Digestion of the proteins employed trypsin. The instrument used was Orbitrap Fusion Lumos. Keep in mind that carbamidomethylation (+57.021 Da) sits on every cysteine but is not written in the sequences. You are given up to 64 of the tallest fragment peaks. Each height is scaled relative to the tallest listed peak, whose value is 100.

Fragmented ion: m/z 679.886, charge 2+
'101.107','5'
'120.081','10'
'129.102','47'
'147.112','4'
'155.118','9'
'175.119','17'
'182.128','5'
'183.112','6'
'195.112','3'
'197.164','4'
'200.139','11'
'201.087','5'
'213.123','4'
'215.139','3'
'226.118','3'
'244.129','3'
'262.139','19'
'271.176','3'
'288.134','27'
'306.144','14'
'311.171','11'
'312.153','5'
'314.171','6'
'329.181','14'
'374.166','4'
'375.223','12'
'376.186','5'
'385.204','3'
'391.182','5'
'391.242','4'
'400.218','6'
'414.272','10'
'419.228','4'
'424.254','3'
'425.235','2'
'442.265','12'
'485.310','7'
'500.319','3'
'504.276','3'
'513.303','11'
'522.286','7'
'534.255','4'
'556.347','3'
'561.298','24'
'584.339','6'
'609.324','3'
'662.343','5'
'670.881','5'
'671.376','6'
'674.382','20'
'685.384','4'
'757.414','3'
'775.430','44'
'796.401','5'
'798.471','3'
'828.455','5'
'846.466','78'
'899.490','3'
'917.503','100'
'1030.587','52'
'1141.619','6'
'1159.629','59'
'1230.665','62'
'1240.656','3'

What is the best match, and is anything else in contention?
1. KAELAATLGLSER	99%

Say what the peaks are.
101.107 a_1
175.119 y_1
182.128 b_2-H2O
183.112 b_2-NH3
200.139 b_2
201.087 int(AE)
215.139 int(TL)
226.118 int(AAT-H2O)
244.129 int(AAT)
311.171 b_3-H2O
312.153 b_3-NH3
314.171 int(AEL)
329.181 b_3
374.166 y_3-NH3
385.204 int(AELA)
414.272 a_4
424.254 b_4-H2O
425.235 b_4-NH3
442.265 b_4
485.310 a_5
504.276 y_4
513.303 b_5
556.347 a_6
561.298 y_5
584.339 b_6
670.881 precursor-H2O^2+
671.376 precursor-NH3^2+
674.382 y_6
685.384 b_7
757.414 y_7-H2O
775.430 y_7
798.471 b_8
828.455 y_8-H2O
846.466 y_8
899.490 y_9-H2O
917.503 y_9
1030.587 y_10
1141.619 y_11-H2O
1159.629 y_11
1230.665 y_12

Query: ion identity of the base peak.
Peak m/z 917.503 -> y_9: the last 9 residues (AATLGLSER), charge 1+.

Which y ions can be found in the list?
y1, y4, y5, y6, y7, y8, y9, y10, y11 and y12.

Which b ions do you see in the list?
b2, b3, b4, b5, b6, b7 and b8.